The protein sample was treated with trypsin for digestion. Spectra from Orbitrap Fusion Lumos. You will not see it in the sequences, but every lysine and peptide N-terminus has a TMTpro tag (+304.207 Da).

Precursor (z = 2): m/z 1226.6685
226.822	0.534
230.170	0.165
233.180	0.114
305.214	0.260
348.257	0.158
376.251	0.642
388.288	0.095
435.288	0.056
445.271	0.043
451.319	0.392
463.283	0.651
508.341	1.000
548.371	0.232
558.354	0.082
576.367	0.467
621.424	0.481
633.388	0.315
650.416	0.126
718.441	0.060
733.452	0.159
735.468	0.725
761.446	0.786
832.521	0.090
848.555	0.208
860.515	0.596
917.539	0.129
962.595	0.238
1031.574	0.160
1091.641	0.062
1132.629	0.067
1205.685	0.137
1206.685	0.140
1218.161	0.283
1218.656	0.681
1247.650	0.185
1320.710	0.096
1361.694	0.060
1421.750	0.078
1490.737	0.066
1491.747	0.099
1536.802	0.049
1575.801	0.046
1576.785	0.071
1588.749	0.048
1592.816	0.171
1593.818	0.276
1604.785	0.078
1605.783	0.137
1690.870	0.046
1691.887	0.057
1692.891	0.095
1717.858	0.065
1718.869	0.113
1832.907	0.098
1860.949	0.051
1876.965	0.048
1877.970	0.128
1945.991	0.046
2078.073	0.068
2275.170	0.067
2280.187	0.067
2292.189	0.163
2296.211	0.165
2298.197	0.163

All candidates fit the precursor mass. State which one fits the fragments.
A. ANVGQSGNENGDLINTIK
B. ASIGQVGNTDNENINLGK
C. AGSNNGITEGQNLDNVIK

(B)

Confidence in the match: very strong
Annotated peaks: y1 (451.319), y2 (508.341), y3 (621.424), y4 (735.468), y5 (848.555), y6 (962.595), y7 (1091.641), y8 (1205.685), y9 (1320.710), y10 (1421.750), y12 (1592.816), y13 (1691.887), y15 (1876.965), b1 (376.251), b2 (463.283), b3 (576.367), b4 (633.388), b5 (761.446), b6 (860.515), b7 (917.539), b8 (1031.574), b9 (1132.629), b10 (1247.650), b11 (1361.694), b12 (1490.737), b13 (1604.785), b14 (1717.858), y4-NH3 (718.441), y12-NH3 (1575.801), b2-H2O (445.271), b3-H2O (558.354), a1 (348.257), a2 (435.288), a3 (548.371), a5 (733.452), a6 (832.521), a13 (1576.785), parent-NH3²⁺ (1218.161), intact tag (305.214), y8 iso1 (1206.685), parent-NH3²⁺ iso1 (1218.656), b12 iso1 (1491.747), y12 iso1 (1593.818), b13 iso1 (1605.783), y13 iso1 (1692.891), b14 iso1 (1718.869)